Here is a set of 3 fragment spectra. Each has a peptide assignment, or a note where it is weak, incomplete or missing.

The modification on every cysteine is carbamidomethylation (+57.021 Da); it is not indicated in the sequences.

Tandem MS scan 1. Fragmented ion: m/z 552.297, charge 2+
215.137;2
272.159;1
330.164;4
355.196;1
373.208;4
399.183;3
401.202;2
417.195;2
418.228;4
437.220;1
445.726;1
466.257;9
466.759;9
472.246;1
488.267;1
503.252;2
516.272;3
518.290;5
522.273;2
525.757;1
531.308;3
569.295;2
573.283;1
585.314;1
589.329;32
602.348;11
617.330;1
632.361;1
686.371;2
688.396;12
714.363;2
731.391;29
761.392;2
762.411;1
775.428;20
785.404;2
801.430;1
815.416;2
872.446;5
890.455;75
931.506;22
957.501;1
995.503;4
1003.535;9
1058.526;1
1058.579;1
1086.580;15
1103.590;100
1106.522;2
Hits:
1. TAK[Lactyl]EALEAAK - 90%
Cleavages seen: 6 of 9
Source protein: Succinate--CoA ligase [GDP-forming] subunit beta, mitochondrial (Suclg2, Q9Z2I8)
Cleavage: one end was not made by the enzyme
Fragment assignments: 1103.590 precursor, 731.391 y7, 931.506 y8, 602.348 y6, 466.759 y8++ 13C, 466.257 y8++, 373.208 b3, 418.228 y4, 531.308 y5, 686.371 b6, 714.363 y7-NH3, 401.202 y4-NH3, 815.416 b7, 573.283 b5, 355.196 b3-H2O, 272.159 y3-NH3

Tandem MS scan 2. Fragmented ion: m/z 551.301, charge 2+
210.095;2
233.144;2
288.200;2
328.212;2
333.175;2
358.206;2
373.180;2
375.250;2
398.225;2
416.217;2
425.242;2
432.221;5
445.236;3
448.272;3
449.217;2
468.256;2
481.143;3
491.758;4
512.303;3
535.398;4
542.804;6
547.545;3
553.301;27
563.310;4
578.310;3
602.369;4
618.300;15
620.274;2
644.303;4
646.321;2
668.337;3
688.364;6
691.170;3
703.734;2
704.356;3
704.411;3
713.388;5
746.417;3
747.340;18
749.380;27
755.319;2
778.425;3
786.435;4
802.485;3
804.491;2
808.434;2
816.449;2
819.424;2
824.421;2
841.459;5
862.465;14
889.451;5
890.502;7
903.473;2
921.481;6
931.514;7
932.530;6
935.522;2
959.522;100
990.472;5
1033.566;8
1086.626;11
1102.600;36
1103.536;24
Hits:
1. AAPLWDSK[hydroxyisobutyryl]K - 75%
2. AAPLWDSKK[hydroxyisobutyryl] - 15%
Fragment assignments (best match): 959.522 y7, 749.380 y5, 862.465 y6, 563.310 y4, 448.272 y3, 468.256 internal-APLW

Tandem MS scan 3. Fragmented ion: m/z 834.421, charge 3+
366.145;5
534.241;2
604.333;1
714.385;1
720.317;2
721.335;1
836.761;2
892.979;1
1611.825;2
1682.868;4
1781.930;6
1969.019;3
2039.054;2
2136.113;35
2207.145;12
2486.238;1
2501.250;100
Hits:
1. MYAPAWVAPEALQK[hydroxyisobutyryl]KPEDTNR - 20%
2. MYAPAWVAPEALQKK[hydroxyisobutyryl]PEDTNR - 15%
Fragment assignments (best match): 2501.250 precursor, 2136.113 y18, 2207.145 y19, 1781.930 y15, 366.145 b3, 1682.868 y14, 720.317 b6, 1611.825 y13, 2039.054 y17, 534.241 b5

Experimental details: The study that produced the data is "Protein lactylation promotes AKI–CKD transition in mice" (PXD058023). Species of origin: Mus musculus. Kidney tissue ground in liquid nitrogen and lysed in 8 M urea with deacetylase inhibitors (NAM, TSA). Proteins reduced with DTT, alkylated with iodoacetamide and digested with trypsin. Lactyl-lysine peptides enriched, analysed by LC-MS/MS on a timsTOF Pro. Digestion: trypsin. Which instrument? timsTOF Pro. Fragment m/z values are singly charged equivalents where a charge could be assigned, and as recorded otherwise.